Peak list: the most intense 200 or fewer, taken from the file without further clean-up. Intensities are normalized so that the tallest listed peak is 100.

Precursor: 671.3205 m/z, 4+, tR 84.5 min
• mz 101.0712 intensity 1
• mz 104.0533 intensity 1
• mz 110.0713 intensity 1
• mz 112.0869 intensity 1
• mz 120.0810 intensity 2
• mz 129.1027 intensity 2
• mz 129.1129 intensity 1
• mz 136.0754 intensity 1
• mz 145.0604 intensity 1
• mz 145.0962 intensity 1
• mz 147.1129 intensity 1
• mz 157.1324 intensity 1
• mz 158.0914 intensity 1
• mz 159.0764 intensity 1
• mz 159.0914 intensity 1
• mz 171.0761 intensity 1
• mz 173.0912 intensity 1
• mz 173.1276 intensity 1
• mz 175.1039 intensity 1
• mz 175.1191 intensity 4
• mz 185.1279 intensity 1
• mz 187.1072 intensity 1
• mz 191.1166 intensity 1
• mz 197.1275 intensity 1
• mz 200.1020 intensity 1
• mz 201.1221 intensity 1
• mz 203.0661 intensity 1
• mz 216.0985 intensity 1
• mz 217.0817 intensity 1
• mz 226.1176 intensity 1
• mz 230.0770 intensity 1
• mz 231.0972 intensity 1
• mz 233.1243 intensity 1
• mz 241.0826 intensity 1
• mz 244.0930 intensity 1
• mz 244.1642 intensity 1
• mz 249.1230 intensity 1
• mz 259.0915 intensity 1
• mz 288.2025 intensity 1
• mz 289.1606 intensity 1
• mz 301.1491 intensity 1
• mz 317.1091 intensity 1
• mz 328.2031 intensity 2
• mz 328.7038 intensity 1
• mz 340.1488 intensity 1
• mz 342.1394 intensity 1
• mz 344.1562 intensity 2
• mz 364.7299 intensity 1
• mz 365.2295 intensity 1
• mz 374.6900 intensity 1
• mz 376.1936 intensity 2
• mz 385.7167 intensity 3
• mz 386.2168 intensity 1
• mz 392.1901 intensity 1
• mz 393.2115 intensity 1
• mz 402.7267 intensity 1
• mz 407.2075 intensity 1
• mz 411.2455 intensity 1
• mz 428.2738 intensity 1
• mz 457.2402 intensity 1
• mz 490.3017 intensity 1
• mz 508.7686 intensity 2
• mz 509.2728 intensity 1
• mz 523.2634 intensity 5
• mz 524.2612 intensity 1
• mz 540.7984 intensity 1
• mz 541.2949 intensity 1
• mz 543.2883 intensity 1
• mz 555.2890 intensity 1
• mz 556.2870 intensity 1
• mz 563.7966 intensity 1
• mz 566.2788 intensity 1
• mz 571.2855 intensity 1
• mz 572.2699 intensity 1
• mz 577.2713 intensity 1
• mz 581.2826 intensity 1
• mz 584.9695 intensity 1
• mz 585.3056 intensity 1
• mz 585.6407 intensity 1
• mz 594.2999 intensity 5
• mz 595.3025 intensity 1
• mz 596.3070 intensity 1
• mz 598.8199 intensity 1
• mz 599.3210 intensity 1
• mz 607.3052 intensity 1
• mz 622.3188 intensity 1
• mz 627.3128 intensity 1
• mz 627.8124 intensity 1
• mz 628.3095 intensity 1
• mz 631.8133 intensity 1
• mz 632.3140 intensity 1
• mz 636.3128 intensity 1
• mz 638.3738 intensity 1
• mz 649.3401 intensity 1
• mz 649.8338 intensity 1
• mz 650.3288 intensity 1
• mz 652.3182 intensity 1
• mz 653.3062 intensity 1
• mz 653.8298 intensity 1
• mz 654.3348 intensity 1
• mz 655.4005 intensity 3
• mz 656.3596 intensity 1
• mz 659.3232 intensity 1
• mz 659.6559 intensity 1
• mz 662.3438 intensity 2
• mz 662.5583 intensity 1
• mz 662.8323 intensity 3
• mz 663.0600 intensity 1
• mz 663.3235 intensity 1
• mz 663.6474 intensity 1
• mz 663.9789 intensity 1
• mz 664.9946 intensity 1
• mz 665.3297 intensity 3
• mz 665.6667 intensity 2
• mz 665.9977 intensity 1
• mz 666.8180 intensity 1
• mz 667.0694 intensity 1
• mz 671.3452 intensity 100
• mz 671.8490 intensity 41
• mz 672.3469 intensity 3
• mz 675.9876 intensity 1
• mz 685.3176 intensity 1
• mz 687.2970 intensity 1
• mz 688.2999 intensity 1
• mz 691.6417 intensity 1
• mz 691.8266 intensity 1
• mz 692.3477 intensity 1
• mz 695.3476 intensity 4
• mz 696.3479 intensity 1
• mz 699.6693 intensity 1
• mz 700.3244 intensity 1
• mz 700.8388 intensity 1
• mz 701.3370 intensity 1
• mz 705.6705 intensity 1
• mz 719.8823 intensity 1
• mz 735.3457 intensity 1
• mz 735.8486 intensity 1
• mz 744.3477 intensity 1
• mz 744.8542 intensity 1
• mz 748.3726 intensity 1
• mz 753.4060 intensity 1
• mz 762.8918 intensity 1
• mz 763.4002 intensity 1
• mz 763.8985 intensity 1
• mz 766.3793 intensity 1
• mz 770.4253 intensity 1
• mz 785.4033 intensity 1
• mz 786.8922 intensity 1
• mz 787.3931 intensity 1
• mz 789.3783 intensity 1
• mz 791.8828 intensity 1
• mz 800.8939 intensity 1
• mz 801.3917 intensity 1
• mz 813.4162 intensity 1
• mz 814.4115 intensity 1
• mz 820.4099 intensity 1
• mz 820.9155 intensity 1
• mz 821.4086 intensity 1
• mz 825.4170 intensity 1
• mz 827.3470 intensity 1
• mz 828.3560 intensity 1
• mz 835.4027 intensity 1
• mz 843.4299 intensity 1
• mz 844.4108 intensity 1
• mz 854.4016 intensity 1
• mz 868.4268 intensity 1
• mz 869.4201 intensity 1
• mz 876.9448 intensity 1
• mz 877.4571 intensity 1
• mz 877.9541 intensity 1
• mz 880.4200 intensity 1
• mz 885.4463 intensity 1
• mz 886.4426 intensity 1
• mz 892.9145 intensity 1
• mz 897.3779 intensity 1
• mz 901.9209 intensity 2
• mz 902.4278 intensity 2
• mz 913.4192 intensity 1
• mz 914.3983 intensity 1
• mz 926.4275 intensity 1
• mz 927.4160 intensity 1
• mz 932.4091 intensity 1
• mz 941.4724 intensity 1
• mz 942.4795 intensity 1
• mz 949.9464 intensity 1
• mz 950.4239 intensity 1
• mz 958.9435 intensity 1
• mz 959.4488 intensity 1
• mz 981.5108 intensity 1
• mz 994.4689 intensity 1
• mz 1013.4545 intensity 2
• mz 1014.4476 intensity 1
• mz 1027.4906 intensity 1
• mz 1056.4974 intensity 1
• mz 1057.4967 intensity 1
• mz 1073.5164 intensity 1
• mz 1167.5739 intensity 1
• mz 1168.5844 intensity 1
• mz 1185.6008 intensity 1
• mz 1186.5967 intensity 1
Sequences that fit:
- GERLDELQDKSESLSDNATAFSNR - 99%
Modifications: none | Formula: C109H176N34O45 | Matched intensity: 20% | Cleavages seen: 18 of 23 | Species: Mus musculus | Measured neutral mass: 2681.253 Da
Peak identities:
594.2999 y5
523.2634 y4
695.3476 y6
175.1191 y1
901.9209 b16²⁺
120.0810 immonium F
376.1936 y3
902.4278 b16²⁺ iso1
663.3235 b18³⁺
700.3244 b6
941.4724 b8
1056.4974 b9
813.4162 b7
696.3479 y6 iso1
1167.5739 b10-NH3
571.2855 b5
926.4275 y17-H2O²⁺
958.9435 b17²⁺
595.3025 y5 iso1
766.3793 y7
101.0712 immonium Q
667.0694 prec-NH3⁴⁺
744.3477 b13²⁺
701.3370 b12²⁺ iso1
735.3457 b13-H2O²⁺
800.8939 b14²⁺
844.4108 b15²⁺
112.0869 immonium R-NH3
700.8388 b12²⁺
744.8542 b13²⁺ iso1
1057.4967 b9 iso1
959.4488 b17²⁺ iso1
950.4239 b17-NH3²⁺
835.4027 b15-H2O²⁺
636.3128 b11²⁺
748.3726 y7-H2O
942.4795 b8 iso1
801.3917 b14²⁺ iso1
596.3070 y5 iso2
317.1091 int SDN
994.4689 b18²⁺
880.4200 y8
159.0764 a2
158.0914 y1-NH3
735.8486 b13-H2O²⁺ iso1
627.3128 b11-H2O²⁺
666.8180 prec-H2O⁴⁺
289.1606 y2
581.2826 y16³⁺
691.8266 b12-H2O²⁺
1168.5844 b10-NH3 iso1
407.2075 b7²⁺
892.9145 b16-H2O²⁺
129.1129 immonium R
791.8828 b14-H2O²⁺
628.3095 b11-H2O²⁺ iso2
627.8124 b11-H2O²⁺ iso1
543.2883 a5
949.9464 b17-H2O²⁺
577.2713 y5-NH3
374.6900 y7-H2O²⁺

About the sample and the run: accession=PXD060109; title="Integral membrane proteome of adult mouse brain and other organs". This sample is of Mus musculus origin. The sample: genotype: wild type; material: forebrain; extract: integral membrane fraction (carbonate-extracted); time: adult. Proteolysis: trypsin.